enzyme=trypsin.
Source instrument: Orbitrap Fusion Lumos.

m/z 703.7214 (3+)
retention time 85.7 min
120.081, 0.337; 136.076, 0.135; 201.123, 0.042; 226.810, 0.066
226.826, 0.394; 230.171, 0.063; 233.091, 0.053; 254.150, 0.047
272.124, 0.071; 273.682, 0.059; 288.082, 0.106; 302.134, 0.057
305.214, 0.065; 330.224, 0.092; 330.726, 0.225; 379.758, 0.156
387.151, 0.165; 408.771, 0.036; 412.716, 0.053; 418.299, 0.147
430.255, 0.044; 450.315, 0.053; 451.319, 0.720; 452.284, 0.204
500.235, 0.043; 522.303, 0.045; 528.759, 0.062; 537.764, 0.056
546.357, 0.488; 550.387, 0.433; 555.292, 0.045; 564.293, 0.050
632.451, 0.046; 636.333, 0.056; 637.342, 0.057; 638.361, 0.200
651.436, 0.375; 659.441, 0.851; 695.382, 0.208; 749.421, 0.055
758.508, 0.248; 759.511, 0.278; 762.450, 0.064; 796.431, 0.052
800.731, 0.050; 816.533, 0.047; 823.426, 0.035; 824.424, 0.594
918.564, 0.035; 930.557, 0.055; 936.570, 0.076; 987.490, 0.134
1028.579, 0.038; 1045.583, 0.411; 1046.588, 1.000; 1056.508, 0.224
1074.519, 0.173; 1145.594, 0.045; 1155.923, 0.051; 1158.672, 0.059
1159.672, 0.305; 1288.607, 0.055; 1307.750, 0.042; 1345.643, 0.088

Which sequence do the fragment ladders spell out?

The precursor appears at m/z 703.7214 with charge 3+; its neutral mass is 2108.142 Da.

The y ladder begins at 19.018 (water plus a proton) and is read from the C-terminus:
y1 451.319: +432.301 = K(+304.21)
y2 550.387: +99.068 = V
y3 651.436: +101.049 = T
y(n) 936.570: +285.134 = maybe E + R, or V + W; order not shown
Interval from the last y ion to the full peptide (MH+): 1172.58 = residues left unassigned

The b series is read from the N-terminus and starts from a proton (1.007):
b1 452.284: +451.277 = F with the terminal +304.21
b2 638.361: +186.077 = W
b3 695.382: +57.021 = G
b4 824.424: +129.042 = E
b5 987.490: +163.066 = Y
b6 1074.519: +87.029 = S
b8 1288.607: +214.088 = maybe D + V; order not shown
b9 1345.643: +57.036 = G

Across the two ladders, b 1074.519 to the complement of y 936.570: 99.07 = V
Across the two ladders, b 1288.607 to the complement of y 936.570: 115.02 = D
Across the two ladders, b 1345.643 to the complement of y 651.436: 113.08 = L/I

It matches (tmtpro)-FWGEYSVDGLTVK(tmtpro), which is 2108.144 Da by calculation. Telling L from I takes more than these masses.

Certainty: high
Annotated peaks: 120.081: immonium F, 136.076: immonium Y, 272.124: internal VDG, 302.134: internal SVD, 305.214: cleaved tag, 451.319: y1, 452.284: b1, 550.387: y2, 638.361: b2, 651.436: y3, 695.382: b3, 796.431: a4, 824.424: b4, 918.564: y6-18, 936.570: y6, 987.490: b5, 1056.508: b6-18, 1074.519: b6, 1288.607: b8, 1345.643: b9